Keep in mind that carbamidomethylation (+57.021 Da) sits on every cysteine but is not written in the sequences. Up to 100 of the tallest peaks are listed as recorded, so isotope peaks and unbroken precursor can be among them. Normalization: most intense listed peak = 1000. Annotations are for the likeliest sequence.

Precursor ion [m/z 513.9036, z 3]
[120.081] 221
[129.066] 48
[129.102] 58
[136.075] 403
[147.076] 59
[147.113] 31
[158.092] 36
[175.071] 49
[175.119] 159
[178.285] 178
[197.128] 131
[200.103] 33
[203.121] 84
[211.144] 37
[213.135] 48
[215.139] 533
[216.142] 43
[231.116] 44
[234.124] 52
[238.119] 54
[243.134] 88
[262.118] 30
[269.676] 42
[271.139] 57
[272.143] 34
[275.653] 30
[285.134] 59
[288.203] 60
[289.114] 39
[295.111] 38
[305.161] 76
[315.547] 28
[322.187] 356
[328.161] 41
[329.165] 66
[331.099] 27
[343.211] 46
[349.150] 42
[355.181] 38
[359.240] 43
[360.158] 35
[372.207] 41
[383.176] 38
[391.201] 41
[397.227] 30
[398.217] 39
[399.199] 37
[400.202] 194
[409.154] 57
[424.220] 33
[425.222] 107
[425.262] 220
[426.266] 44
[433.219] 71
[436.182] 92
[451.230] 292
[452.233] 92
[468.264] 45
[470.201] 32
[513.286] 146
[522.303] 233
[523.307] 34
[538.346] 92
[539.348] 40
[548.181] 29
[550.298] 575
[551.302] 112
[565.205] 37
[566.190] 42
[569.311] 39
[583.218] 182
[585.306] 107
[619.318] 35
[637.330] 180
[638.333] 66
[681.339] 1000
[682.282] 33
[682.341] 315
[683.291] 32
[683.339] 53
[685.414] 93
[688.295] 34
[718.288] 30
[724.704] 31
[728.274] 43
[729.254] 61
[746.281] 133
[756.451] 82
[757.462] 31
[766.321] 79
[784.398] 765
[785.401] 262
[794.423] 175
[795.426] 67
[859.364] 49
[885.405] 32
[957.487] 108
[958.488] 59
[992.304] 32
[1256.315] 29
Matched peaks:
175.119 → y1 +R
322.187 → y2 +F
451.230 → y3 +E
550.298 → y4 +V
275.653 → y4²⁺
681.339 → y5 +M
794.423 → y6 +L
957.487 → y7 +Y
175.071 → b2 +SS
289.114 → b3 +N
436.182 → b4 +F
583.218 → b5 +M[+15.9949]
746.281 → b6 +Y
859.364 → b7 +L
158.092 → y1-NH3
305.161 → y2-NH3
433.219 → y3-H2O
565.205 → b5-H2O
566.190 → b5-NH3
682.282 → b6-CH4SO
728.274 → b6-H2O
729.254 → b6-NH3
147.076 → a2
718.288 → a6
203.121 → internal MV-CO
231.116 → internal MV
234.124 → internal NF-CO
262.118 → internal NF
295.111 → internal FM[+15.9949]
349.150 → internal SNF
360.158 → internal MVE
409.154 → internal NFM[+15.9949]
120.081 → imm F
136.075 → imm Y
452.233 → y3 13C
551.302 → y4 13C
682.341 → y5 13C
683.339 → y5 13C2
795.426 → y6 13C
958.488 → y7 13C
Candidate peptides:
#1 SSNFM[+15.9949]YLMVEFR: confident, 99%
Modifications: oxidation on M5
Calculated monoisotopic mass: 1538.6898 Da
Mass error: -0.5 ppm
Matched intensity: 51%
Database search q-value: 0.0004
From protein: Phosphatidylinositol 3-kinase catalytic subunit type 3 (PIK3C3, Q8NEB9)
Location: 211-222
Organism: Homo sapiens
Neutral mass: 1538.689 Da
Stretches of unproven order: none

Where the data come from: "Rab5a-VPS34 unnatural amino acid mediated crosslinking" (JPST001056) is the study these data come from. The sample was taken from Homo sapiens. Cleaved with trypsin. What were the spectra measured on? Orbitrap Fusion Lumos.